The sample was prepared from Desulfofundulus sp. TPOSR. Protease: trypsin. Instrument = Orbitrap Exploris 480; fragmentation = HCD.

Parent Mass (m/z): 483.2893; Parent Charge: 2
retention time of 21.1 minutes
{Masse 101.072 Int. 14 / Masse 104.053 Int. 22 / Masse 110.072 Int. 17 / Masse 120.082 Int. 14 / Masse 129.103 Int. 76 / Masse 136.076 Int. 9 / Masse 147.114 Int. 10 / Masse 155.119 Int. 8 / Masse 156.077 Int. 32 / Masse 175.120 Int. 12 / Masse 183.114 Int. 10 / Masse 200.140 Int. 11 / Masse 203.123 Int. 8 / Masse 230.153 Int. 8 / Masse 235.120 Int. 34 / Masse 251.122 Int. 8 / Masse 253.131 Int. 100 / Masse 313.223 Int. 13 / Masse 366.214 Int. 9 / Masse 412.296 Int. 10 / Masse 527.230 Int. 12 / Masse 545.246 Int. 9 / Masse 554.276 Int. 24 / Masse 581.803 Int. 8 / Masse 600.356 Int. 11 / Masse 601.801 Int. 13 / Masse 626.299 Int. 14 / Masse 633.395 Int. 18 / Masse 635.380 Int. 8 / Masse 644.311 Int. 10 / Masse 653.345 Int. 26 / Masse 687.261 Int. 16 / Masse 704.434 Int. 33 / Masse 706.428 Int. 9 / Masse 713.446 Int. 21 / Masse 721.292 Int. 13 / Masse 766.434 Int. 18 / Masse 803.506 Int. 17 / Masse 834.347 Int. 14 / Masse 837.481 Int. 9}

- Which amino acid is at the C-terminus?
  Histidine (H)

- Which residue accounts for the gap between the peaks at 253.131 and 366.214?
  The match is leucine or isoleucine (L/I): gap 113.083, residue mass 113.084.

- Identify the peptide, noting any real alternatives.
  KAIVGMLPH, very likely, 90%

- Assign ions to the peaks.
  [(156.077, "y1+"), (253.131, "y2+"), (366.214, "y3+"), (554.276, "y5+"), (653.345, "y6+"), (766.434, "y7+"), (837.481, "y8+"), (200.140, "b2+"), (313.223, "b3+"), (412.296, "b4+"), (600.356, "b6+"), (713.446, "b7+"), (235.120, "y2-H2O+"), (183.114, "b2-NH3+"), (104.053, "Imm-M"), (110.072, "Imm-H")]

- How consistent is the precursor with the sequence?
  The calculated value is m/z 483.2837, and the resulting error is +11.6 ppm.

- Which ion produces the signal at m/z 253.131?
  The peak at m/z 253.131 is y2+: the last 2 residues (PH), charge 1+.

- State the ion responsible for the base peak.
  The peak at m/z 253.131 comes from y2+, that is, the last 2 residues (PH), charge 1+.